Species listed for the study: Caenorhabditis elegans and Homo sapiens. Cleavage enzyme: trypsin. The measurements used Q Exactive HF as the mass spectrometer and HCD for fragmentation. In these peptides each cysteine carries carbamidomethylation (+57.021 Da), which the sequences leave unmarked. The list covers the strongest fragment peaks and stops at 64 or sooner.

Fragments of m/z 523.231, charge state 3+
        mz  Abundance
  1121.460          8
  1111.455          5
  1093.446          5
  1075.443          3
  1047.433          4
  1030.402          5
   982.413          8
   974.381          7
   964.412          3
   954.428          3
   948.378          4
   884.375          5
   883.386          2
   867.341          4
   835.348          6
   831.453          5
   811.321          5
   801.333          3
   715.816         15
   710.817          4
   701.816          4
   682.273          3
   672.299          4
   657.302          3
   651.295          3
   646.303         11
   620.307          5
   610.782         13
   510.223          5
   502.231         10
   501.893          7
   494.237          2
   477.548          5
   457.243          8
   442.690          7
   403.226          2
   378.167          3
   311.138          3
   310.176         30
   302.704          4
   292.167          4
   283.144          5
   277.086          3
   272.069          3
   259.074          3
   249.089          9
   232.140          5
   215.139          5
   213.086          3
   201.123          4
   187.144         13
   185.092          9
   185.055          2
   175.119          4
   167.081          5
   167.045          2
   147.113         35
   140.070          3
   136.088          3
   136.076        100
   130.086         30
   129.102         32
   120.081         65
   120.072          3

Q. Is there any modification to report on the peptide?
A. Yes. Modification(s): oxidation on M1.

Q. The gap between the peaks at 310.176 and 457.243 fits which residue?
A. That is a gap of 147.067, so it matches phenylalanine (F) (residue mass 147.068).

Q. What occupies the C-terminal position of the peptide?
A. Lysine (K).

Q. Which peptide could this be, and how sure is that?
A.
1) M(+15.99)EAAREDEYFYK: 99%

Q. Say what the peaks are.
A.
147.113  y1
310.176  y2
457.243  y3
620.307  y4
610.782  y9++
646.303  y10++
710.817  y11++
277.086  b2
948.378  b8
129.102  y1-H2O
130.086  y1-NH3
292.167  y2-H2O
701.816  y11-H2O++
213.086  b2-CH4SO
259.074  b2-H2O
884.375  b8-CH4SO
1047.433  b9-CH4SO
249.089  a2
501.893  parent-CH4SO+++
283.144  YF-CO internal
311.138  YF internal
120.081  imm F
136.076  imm Y
502.231  parent-CH4SO+++ M+1